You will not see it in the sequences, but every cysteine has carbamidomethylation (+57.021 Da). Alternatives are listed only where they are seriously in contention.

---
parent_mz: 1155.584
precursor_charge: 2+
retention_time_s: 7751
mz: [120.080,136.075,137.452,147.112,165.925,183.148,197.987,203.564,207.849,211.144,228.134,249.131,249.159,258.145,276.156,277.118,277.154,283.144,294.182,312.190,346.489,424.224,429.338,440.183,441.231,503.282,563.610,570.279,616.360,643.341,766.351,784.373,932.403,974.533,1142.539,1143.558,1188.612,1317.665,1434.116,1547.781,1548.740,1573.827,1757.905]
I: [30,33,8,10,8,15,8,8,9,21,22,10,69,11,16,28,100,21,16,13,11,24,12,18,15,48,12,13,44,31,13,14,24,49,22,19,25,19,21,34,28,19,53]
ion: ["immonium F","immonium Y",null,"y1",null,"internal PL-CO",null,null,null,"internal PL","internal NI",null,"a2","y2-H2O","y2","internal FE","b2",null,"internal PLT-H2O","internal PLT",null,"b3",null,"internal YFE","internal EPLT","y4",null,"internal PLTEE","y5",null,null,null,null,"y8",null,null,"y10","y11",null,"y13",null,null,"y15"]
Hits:
  LYFEPLTEEDVMNIINLEK - 0.99
Elemental formula: C105H164N22O34S
Calculated mass: 2309.1501 Da
Explained intensity: 71%
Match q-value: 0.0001
Observed mass: 2309.153 Da
Residues the ladder does not order: L1-Y2, P5-L6, T7-E8, D10-V11, M12-I14, N16-L17

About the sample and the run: The sample was obtained from Staphylococcus aureus. The study asks how Staphylococcus aureus maintains population fitness in stationary phase after growth with excess glucose, proposing that acetate-induced protein damage triggers ClpXP-dependent cell death by degrading antioxidant capacity. Proteomes of a clpP mutant and wild type were compared in stationary phase, with three biological replicates per group. The sample was digested using trypsin. Measurements were performed with Orbitrap Fusion Lumos as the instrument.